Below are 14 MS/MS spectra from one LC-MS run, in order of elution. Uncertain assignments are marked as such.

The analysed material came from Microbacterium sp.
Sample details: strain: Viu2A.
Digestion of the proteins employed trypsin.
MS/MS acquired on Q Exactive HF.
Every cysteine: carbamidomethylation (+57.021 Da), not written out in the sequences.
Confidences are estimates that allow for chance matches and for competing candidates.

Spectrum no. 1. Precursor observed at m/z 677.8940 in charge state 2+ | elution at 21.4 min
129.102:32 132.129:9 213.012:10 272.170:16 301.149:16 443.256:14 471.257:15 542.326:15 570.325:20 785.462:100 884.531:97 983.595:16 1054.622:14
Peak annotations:
272.170  y2 +PR
785.462  y7
884.531  y8 +V
983.595  y9 +V
1054.622  y10 +A
301.149  b3 +KGD
471.257  b5 +AV
570.325  b6 +V
542.326  a6
Likeliest peptide: KGDAVVGSIKQPR
Confidence in the match: 90%
Not ruled out: none
Calculated monoisotopic mass: 1353.7728 Da
Explained intensity: 83%

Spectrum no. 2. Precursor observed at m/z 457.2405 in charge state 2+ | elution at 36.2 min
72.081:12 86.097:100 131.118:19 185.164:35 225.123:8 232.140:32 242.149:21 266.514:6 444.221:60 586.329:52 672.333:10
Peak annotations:
232.140  y2 +GR
444.221  y4 +PD
672.333  y6 +ID
242.149  b2 +IQ
225.123  b2-NH3
86.097  immonium L/I
Likeliest peptide: IQIDPDGR
Confidence in the match: 90%
Not ruled out: none
Calculated monoisotopic mass: 912.4665 Da
Explained intensity: 65%

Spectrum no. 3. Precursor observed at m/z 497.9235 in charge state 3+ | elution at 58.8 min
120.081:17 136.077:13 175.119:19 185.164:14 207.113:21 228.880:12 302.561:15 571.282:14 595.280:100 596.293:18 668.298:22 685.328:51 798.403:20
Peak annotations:
175.119  y1 +R
595.280  y5
685.328  b6
798.403  b7 +L
668.298  b6-NH3
120.081  immonium F
Likeliest peptide: QLRDGDLVSFEGR
Confidence in the match: 90%
Not ruled out: none
Calculated monoisotopic mass: 1490.7478 Da
Explained intensity: 68%
Source protein: RNA-binding S4 domain-containing protein (NMQ05_17825, A0ACD4B6L7)

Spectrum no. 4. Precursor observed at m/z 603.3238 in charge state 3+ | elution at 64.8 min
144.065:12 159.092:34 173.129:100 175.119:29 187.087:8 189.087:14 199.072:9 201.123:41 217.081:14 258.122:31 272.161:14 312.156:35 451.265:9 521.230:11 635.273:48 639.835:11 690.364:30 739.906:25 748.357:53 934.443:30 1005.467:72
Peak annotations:
175.119  y1 +R
451.265  y3 +IY
639.835  y10²⁺
690.364  y11²⁺ +T
739.906  y12²⁺ +V
217.081  b2 +DT
199.072  b2-H2O
312.156  b3-H2O
189.087  a2
Likeliest peptide: DTIVTKEDALRDIYR
Confidence in the match: 90%
Not ruled out: none
Calculated monoisotopic mass: 1806.9476 Da
Explained intensity: 28%

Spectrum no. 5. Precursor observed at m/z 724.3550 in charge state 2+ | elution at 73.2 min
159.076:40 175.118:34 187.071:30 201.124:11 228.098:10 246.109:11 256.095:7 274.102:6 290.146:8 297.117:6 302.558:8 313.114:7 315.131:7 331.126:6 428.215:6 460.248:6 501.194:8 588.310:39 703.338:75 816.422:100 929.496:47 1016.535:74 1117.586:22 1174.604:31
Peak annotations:
175.118  y1 +R
290.146  y2 +D
460.248  y4 +AV
588.310  y5 +Q
703.338  y6 +D
816.422  y7 +I
929.496  y8 +L
1016.535  y9 +S
1117.586  y10 +T
1174.604  y11 +G
187.071  b2 +DA
274.102  b3 +S
331.126  b4 +G
256.095  b3-H2O
313.114  b4-H2O
501.194  b6-H2O
159.076  a2
246.109  a3
201.124  int. SL
315.131  int. DQA
428.215  int. IDQA
Likeliest peptide: DASGTSLIDQAVDR
Confidence in the match: 99%
Not ruled out: none
Calculated monoisotopic mass: 1446.6951 Da
Explained intensity: 96%
Source protein: Arginine--tRNA ligase (argS, A0AAJ5SH36)

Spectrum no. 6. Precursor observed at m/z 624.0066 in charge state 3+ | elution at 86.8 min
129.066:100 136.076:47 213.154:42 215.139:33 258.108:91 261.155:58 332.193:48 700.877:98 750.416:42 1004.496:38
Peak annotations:
261.155  y3 +GGK
332.193  y4 +A
700.877  y15²⁺
750.416  y16²⁺ +V
129.066  b2 +AG
258.108  b3 +E
215.139  int. TL
Likeliest peptide: AGELVDDAVGRGATLLAGGK
Confidence in the match: 90%
Not ruled out: none
Calculated monoisotopic mass: 1868.9956 Da
Explained intensity: 79%
Source protein: NAD-dependent succinate-semialdehyde dehydrogenase (NMQ05_14295, A0ACD4B3R4)

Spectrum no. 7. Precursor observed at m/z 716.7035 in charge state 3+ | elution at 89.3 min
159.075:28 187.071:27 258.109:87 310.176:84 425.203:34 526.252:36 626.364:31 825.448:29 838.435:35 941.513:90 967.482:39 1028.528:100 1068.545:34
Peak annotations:
310.176  y2 +YK
425.203  y3 +D
526.252  y4 +T
838.435  y7 +AQI
967.482  y8 +E
626.364  b5
825.448  b7 +QA
1068.545  b9 +NE
Likeliest peptide: QRIIDQANELEAQITDYK
Confidence in the match: 90%
Not ruled out: none
Calculated monoisotopic mass: 2147.0859 Da
Explained intensity: 49%
Source protein: DNA gyrase subunit A (gyrA, A0A4Y4B5T4)

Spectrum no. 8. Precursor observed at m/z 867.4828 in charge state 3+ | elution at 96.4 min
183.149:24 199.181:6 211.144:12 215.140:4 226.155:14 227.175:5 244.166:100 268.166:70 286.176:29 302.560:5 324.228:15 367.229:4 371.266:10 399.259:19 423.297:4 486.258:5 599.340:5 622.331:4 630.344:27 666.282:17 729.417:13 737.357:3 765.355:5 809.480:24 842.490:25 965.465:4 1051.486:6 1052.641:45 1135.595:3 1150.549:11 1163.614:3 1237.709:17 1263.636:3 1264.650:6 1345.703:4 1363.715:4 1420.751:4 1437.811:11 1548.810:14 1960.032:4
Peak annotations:
244.166  y2 +PK
630.344  y6
729.417  y7 +V
842.490  y8 +L
1052.641  y10 +PI
1237.709  y12 +GQ
1437.811  y14 +TV
286.176  b3 +ATL
399.259  b4 +L
1163.614  b11
1264.650  b12 +T
1363.715  b13 +V
1420.751  b14 +G
1548.810  b15 +Q
226.155  y2-H2O
268.166  b3-H2O
1345.703  b13-H2O
371.266  a4
183.149  int. PI-CO
199.181  int. LL-CO
211.144  int. PI
215.140  int. TL
227.175  int. LL
324.228  int. PIL
423.297  int. PILV
Likeliest peptide: ATLLVEDGQHVTVGQPILVGTLDPK
Confidence in the match: 90%
Not ruled out: none
Calculated monoisotopic mass: 2599.4221 Da
Explained intensity: 82%
Source protein: DNA-directed RNA polymerase subunit beta' (rpoC, A0AAJ5VCT3)

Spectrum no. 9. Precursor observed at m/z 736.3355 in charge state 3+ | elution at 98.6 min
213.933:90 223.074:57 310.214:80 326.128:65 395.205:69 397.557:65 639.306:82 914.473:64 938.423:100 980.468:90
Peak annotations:
326.128  b3 +MGH
938.423  b9
Likeliest peptide: MGHIIGEAELAEALAHGEDDE
Confidence in the match: 60%
Not ruled out: none

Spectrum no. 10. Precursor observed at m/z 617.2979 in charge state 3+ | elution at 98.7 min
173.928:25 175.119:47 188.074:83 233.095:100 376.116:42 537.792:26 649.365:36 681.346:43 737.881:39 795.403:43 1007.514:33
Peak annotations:
175.119  y1 +R
537.792  y9²⁺
681.346  y12²⁺ +SAE
737.881  y13²⁺ +L
795.403  y14²⁺ +D
376.116  b3 +MED
233.095  a2
Likeliest peptide: MEDLSAEERELAAMVR
Confidence in the match: 90%
Not ruled out: none
Calculated monoisotopic mass: 1848.8710 Da
Explained intensity: 66%

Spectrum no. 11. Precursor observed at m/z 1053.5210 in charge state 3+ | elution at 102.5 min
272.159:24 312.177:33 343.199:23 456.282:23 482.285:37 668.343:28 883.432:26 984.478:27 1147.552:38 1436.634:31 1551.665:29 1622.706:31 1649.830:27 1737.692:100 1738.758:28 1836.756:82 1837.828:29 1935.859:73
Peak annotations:
312.177  y2 +HR
482.285  y4 +GL
668.343  y6 +GE
883.432  y8 +NT
984.478  y9 +T
1147.552  y10 +Y
1436.634  y12 +CE
1551.665  y13 +D
1622.706  y14 +A
1737.692  y15 +D
1836.756  y16 +V
1935.859  y17 +V
456.282  b5
272.159  int. LTG
343.199  int. ALTG
Likeliest peptide: IALTGLQAENVLVVDADCEYTNTGEGLHR
Confidence in the match: 90%
Not ruled out: none
Calculated monoisotopic mass: 3157.5350 Da
Explained intensity: 88%

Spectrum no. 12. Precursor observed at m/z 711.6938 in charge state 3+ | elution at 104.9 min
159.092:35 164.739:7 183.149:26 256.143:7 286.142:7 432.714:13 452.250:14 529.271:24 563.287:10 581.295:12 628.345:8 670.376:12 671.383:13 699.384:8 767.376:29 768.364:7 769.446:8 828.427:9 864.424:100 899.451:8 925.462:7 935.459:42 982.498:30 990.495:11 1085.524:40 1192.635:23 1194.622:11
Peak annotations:
452.250  y4
581.295  y5 +E
767.376  y6 +W
864.424  y7 +P
432.714  y7²⁺
935.459  y8 +A
628.345  b5
699.384  b6 +A
828.427  b7 +E
899.451  b8 +A
1085.524  b10 +DA
563.287  y5-H2O
671.383  a6
159.092  immonium W
Likeliest peptide: AKELWAEADAIAPWEGTFK
Confidence in the match: 99%
Not ruled out: none
Calculated monoisotopic mass: 2132.0579 Da
Explained intensity: 65%

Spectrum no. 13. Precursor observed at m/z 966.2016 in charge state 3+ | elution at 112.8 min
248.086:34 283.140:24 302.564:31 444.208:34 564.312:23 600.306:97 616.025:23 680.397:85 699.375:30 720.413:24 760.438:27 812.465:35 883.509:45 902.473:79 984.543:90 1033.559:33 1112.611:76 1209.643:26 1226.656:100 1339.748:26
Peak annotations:
248.086  y2 +ND
444.208  y4 +PV
600.306  y5 +R
699.375  y6 +V
812.465  y7 +I
883.509  y8 +A
984.543  y9 +T
1112.611  y11 +GA
1226.656  y12 +N
1339.748  y13 +I
680.397  b7
1033.559  b11
1209.643  y12-NH3
283.140  int. PQG
564.312  int. PIPQGA
Likeliest peptide: TATPVPIPQGAPVAVSAINGATAIVRPVND
Confidence in the match: 90%
Not ruled out: none
Calculated monoisotopic mass: 2895.5818 Da
Explained intensity: 80%

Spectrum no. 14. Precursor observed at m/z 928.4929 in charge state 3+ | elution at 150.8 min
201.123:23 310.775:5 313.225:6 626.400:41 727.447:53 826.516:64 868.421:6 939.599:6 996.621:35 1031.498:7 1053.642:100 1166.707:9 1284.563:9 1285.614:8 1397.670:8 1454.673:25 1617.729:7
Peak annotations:
626.400  y5
727.447  y6 +T
826.516  y7 +V
939.599  y8 +L
996.621  y9 +G
1053.642  y10 +G
1284.563  b12
1397.670  b13 +L
1454.673  b14 +G
1617.729  b15 +Y
201.123  a2
Likeliest peptide: DISGVDPRDDDVLGYLGGLVTPLLQR
Confidence in the match: 90%
Not ruled out: none
Calculated monoisotopic mass: 2782.4501 Da
Explained intensity: 90%
Source protein: Enoyl-CoA hydratase/isomerase family protein (PWF71_05025, A0AAJ6ASG0)